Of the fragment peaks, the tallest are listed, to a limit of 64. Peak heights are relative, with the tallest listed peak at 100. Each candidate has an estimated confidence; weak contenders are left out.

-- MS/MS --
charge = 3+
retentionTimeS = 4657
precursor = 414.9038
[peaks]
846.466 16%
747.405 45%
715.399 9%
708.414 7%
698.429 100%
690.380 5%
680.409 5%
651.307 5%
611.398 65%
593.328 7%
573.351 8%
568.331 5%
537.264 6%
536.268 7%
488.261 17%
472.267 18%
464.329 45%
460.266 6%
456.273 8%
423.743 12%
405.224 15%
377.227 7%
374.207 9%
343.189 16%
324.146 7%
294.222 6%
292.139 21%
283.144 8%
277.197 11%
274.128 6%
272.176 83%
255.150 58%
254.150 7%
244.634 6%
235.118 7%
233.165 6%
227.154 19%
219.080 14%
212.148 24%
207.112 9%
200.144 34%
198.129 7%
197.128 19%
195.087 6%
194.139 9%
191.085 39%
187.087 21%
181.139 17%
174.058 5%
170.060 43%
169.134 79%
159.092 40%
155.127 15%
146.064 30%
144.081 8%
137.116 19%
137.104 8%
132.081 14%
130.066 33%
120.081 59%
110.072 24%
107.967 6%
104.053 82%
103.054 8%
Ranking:
  WLPVGPHIMGK[Label:13C(6)15N(2)] | 99%
Modifications: a heavy SILAC label on K11 | Elemental formula: C53[13C]6H91N13[15N]2O12S | Calculated mass: 1241.6834 Da | Share of listed intensity explained: 37% | Bonds covered: 9 of 10 | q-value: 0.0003 | Protein: Thiol S-methyltransferase TMT1B (TMT1B, Q6UX53) | Protein's organism: Homo sapiens | Observed mass: 1241.690 Da | Order not fixed by the main ion series: W1-L2
Explained peaks: 104.05 (imm M) | 110.07 (imm H) | 137.12 (y1-H2O) | 155.13 (y1) | 159.09 (imm W) | 194.14 (y2-H2O) | 212.15 (y2) | 254.15 (internal PVG) | 272.18 (a2) | 292.14 (internal GPH) | 343.19 (y3) | 374.21 (y7++) | 405.22 (internal GPHI) | 423.74 (y8++) | 456.27 (y4) | 472.27 (y9++) | 488.26 (internal PVGPH) | 536.27 (internal PHIMG) | 593.33 (y5) | 690.38 (y6) | 747.41 (y7) | 846.47 (y8)

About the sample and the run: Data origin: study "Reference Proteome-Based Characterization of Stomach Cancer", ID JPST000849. Sample species: Homo sapiens. Recorded for this sample: strain: SNU-1; material: cells; health: stomach cancer; fraction: fraction 7. The protease used was trypsin. Which instrument and fragmentation? Q Exactive and HCD.